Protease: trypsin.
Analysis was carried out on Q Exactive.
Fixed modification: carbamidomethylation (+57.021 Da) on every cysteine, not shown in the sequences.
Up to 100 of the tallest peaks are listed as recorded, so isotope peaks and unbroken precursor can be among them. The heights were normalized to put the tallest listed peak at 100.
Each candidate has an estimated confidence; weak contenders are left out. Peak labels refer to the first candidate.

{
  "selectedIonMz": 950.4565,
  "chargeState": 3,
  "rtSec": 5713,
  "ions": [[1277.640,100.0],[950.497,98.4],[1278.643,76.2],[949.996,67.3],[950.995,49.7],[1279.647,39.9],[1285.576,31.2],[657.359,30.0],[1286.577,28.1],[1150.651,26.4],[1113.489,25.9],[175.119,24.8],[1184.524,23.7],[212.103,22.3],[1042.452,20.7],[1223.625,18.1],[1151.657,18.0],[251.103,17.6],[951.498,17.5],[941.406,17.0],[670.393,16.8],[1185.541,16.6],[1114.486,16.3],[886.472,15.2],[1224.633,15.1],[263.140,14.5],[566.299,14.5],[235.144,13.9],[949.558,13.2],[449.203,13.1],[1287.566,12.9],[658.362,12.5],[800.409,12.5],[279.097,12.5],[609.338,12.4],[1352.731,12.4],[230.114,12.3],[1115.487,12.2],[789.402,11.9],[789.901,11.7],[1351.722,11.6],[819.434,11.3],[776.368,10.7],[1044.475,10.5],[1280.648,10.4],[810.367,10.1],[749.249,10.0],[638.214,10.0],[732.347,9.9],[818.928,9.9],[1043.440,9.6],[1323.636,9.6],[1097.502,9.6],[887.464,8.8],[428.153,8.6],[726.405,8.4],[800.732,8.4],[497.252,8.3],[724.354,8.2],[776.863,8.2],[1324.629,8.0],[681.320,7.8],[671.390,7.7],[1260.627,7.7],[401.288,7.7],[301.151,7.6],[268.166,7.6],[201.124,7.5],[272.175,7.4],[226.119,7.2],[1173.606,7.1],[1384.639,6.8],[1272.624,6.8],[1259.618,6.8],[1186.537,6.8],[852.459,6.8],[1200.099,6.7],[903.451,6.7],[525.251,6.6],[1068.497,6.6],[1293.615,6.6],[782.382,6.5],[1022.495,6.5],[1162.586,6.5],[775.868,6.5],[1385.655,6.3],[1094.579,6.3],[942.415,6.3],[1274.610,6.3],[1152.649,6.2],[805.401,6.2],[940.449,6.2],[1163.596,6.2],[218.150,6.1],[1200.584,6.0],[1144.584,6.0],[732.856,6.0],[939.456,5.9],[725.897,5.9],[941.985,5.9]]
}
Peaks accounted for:
175.119 y1 +R
566.299 y4 +VYE
681.320 y5 +D
810.367 y6 +E
230.114 b3 +ASA
301.151 b4 +A
886.472 b10
732.347 b14++
212.103 b3-H2O
1022.495 b11-NH3
Ranked matches:
1) ASAATGEIKGH(ox)YFNVTAGTM(ox)EDVYER (35%)
2) something else (65%)